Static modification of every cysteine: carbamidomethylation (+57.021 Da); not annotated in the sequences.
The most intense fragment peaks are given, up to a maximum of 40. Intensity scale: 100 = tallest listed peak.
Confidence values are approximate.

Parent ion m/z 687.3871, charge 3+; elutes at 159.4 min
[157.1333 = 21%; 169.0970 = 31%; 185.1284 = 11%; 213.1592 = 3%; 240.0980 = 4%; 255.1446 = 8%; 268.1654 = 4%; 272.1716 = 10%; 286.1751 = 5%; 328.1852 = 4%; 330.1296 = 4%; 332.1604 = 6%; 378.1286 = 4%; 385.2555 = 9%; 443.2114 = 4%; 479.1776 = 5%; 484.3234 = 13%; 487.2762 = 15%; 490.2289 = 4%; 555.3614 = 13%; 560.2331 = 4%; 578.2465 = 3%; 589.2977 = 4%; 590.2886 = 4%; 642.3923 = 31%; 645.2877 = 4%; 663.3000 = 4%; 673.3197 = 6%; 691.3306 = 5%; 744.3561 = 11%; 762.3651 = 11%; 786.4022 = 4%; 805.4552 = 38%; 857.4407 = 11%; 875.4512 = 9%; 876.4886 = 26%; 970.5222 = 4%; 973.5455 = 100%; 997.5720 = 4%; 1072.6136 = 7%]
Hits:
1. ALTFDDVLLVPAYSAVLPR (0.99)
Theoretical neutral mass: 2059.1354 Da; Intensity explained: 93%; Cleavages seen: 14 of 18; Measured neutral mass: 2059.139 Da; Order not shown by the fragments: A1-L2, F4-D6, P18-R19
Explained peaks: 157.1333: a2 | 169.0970: internal-PA | 185.1284: b2 | 213.1592: internal-VL | 255.1446: y2-17 | 268.1654: b3-18 | 272.1716: y2 | 286.1751: b3 | 328.1852: internal-DVL | 330.1296: internal-DDV | 332.1604: internal-PAY | 378.1286: internal-FDD | 385.2555: y3 | 443.2114: internal-DDVL | 479.1776: internal-TFDD | 484.3234: y4 | 487.2762: y9^2 | 490.2289: internal-PAYSA | 555.3614: y5 | 589.2977: internal-PAYSAV | 642.3923: y6 | 645.2877: b6-18 | 663.3000: b6 | 744.3561: b7-18 | 762.3651: b7 | 805.4552: y7 | 857.4407: b8-18 | 875.4512: b8 | 876.4886: y8 | 970.5222: b9-18 | 973.5455: y9 | 1072.6136: y10

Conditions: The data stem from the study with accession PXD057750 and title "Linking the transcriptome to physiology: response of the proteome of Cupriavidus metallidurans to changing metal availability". Sample species: Cupriavidus metallidurans CH34. Sample conditions: medium: Tris-buffered mineral salt medium with sodium gluconate. Digestion of the proteins employed trypsin. Precursors were fragmented using HCD; instrument: Orbitrap Exploris 480.